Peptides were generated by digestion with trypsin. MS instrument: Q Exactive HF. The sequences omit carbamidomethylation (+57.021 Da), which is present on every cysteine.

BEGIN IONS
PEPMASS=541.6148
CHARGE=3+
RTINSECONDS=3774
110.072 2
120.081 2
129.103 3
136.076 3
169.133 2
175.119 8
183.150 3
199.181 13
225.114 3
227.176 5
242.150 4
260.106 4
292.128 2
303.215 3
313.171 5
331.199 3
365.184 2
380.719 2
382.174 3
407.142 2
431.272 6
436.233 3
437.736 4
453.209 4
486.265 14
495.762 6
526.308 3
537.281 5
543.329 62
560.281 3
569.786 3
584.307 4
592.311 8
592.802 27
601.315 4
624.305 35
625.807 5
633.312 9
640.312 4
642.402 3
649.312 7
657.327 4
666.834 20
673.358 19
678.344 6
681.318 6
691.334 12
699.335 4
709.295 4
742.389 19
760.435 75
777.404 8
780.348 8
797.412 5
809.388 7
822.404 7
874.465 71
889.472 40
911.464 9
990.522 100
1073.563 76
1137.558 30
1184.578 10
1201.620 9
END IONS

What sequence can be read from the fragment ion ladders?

A neutral mass of 1621.823 Da follows from the precursor at m/z 541.6148 with charge 3+.

Starting from water plus a proton (19.018), the y series reads from the C-terminus:
y1 175.119: +156.101 = R
y2 303.215: +128.096 = K
y3 431.272: +128.057 = Q
y(n) 760.435: +329.163 = an open gap
y(n) 889.472: +129.037 = E
y(n) 990.522: +101.050 = T
y(n) 1137.558: +147.036 = M(+15.99)
Beyond the last y ion, up to the whole peptide (MH+): 485.27 = an open gap

Take a proton (1.007) as the start and read the b series from the N-terminus:
b2 227.176: +226.169 = tentatively L/I + L/I
b(n) 633.312: +406.136 = an open gap

From b 227.176, y 1137.558 and the neutral mass: 259.10 = a gap that may be C(+57.02) + V, or M + Q (this step gives no order)

Together the steps give <gap 226.169><gap 259.10>M(ox)TE<gap 329.163>QKR, with each open stretch written as its mass.

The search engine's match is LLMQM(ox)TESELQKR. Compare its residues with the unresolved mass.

LL accounts for the 226.169 gap (calc. 226.168).
MQ accounts for the 259.10 gap (calc. 259.099).
SEL accounts for the 329.163 gap (calc. 329.159).
The peptide's calculated mass is 1621.817 Da.

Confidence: strong
Also possible: LLM(ox)QMTESELQKR [very weak]
Peak assignments (best match): 175.12: y1, 303.22: y2, 431.27: y3, 760.44: y6, 380.72: y6++, 889.47: y7, 990.52: y8, 495.76: y8++, 1137.56: y9, 227.18: b2, 633.31: b5, 436.23: y7-H2O++, 1073.56: y9-CH4SO, 560.28: y9-H2O++, 1201.62: y10-CH4SO, 624.31: y10-H2O++, 199.18: a2, 242.15: LQ internal, 260.11: MQ internal, 407.14: MQM(ox) internal